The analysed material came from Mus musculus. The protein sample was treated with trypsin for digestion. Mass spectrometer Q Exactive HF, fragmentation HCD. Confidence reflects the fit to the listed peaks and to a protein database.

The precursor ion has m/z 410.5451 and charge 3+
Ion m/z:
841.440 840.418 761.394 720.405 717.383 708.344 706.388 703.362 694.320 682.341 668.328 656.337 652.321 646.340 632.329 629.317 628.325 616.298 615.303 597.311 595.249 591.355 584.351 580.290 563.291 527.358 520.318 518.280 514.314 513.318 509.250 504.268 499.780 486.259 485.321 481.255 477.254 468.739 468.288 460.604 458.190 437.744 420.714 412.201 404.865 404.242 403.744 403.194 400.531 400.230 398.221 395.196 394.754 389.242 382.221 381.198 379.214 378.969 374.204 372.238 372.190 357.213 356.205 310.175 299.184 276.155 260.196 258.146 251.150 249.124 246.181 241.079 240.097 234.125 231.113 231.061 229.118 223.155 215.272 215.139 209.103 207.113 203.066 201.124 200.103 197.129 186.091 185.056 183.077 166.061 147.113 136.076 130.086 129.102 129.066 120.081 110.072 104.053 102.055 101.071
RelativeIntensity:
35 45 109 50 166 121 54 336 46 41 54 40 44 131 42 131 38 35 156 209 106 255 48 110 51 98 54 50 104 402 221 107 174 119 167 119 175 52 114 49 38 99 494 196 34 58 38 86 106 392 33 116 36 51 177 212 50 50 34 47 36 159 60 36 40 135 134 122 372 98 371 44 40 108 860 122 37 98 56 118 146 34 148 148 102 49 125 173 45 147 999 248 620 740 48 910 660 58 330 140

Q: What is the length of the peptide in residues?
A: Peptide length = 10 residues.

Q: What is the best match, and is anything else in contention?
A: EFLHAQEEVK
Certainty: 99%

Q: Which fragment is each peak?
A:
  147.113 y1+ +K
  246.181 y2+ +V
  504.268 y4+ +EE
  632.329 y5+ +Q
  703.362 y6+ +A
  840.418 y7+ +H
  420.714 y7++
  477.254 y8++ +L
  129.102 y1-H2O+
  130.086 y1-NH3+
  357.213 y3-H2O+
  486.259 y4-H2O+
  615.303 y5-NH3+
  412.201 y7-NH3++
  468.739 y8-NH3++
  372.190 b3-H2O+
  509.250 b4-H2O+
  580.290 b5-H2O+
  708.344 b6-H2O+
  102.055 a1+
  249.124 a2+
  404.865 p-NH3+++
  200.103 int AQ
  201.124 int EV-CO
  209.103 int HA
  223.155 int LH-CO
  229.118 int EV
  251.150 int LH
  398.221 int FLH
  458.190 int AQEE
  101.071 imm(Q)
  110.072 imm(H)
  120.081 imm(F)

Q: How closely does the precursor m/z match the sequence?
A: The m/z should be 410.5435 in theory, so the error is +3.8 ppm.